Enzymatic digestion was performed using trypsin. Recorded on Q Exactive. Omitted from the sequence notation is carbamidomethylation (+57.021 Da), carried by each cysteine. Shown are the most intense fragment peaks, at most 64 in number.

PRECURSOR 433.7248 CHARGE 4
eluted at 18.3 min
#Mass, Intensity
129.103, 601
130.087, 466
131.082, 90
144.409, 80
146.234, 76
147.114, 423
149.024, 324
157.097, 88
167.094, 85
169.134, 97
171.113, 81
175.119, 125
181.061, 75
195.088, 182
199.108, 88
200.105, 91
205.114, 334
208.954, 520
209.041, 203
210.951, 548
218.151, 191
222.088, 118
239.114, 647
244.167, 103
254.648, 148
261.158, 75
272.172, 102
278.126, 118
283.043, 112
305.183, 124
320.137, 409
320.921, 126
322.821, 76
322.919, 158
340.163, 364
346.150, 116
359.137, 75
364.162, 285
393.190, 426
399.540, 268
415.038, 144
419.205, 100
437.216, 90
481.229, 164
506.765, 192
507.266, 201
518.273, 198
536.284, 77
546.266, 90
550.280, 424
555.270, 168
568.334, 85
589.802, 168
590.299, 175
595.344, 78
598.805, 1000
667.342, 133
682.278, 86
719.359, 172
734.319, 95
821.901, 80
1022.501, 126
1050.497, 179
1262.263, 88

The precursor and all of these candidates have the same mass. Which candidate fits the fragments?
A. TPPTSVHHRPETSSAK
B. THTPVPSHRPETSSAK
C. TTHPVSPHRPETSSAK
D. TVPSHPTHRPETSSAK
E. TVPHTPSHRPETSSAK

THTPVPSHRPETSSAK, candidate B.

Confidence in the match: 0.99
Peak labels:
129.10	y1-H2O
130.09	y1-NH3
147.11	y1
171.11	int(TP-CO)
199.11	int(TP)
218.15	y2
239.11	b2
305.18	y3
340.16	b3
399.54	y11+++
419.21	b4-H2O
437.22	b4
506.77	y9++
507.27	b9++
518.27	b5-H2O
536.28	b5
550.28	y10++
589.80	y11-H2O++
590.30	y11-H2O++ M+1
598.81	y11++
719.36	y7